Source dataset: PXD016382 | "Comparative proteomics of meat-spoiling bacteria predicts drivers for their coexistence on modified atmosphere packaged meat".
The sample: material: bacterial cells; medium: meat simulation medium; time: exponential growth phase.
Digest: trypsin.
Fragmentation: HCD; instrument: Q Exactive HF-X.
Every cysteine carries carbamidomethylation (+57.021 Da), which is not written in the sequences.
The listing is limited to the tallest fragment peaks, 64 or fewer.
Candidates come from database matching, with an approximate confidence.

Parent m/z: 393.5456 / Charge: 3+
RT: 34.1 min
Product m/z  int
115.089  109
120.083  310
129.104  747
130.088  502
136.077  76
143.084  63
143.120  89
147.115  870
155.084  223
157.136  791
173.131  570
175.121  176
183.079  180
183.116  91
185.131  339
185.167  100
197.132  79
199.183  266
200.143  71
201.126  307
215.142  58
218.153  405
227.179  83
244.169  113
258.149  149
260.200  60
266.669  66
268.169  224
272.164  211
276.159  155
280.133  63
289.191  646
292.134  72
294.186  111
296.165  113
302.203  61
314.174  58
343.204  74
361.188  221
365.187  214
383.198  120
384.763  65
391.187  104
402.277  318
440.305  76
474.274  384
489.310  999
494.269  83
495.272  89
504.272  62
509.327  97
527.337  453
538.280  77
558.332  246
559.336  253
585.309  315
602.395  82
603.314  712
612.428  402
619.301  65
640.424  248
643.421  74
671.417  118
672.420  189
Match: IKNGFDIDEK (almost certain)
Molecular formula: C52H83N13O18
Calculated monoisotopic mass: 1177.5979 Da
Precursor mass error: +14.5 ppm
Intensity explained: 20%
Bonds covered: 5 of 9
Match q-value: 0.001
Source protein: Uncharacterized protein (CNY62_02905, A0A291BW23)
Position in protein: 1099-1108
Taxon: Brochothrix thermosphacta
Neutral mass: 1177.615 Da
Assignments: imm(F) = 120.083; y_1-H2O = 129.104; y_1-NH3 = 130.088; y_1 = 147.115; y_2-H2O = 258.149; y_2 = 276.159; y_3 = 391.187; y_4 = 504.272; y_5 = 619.301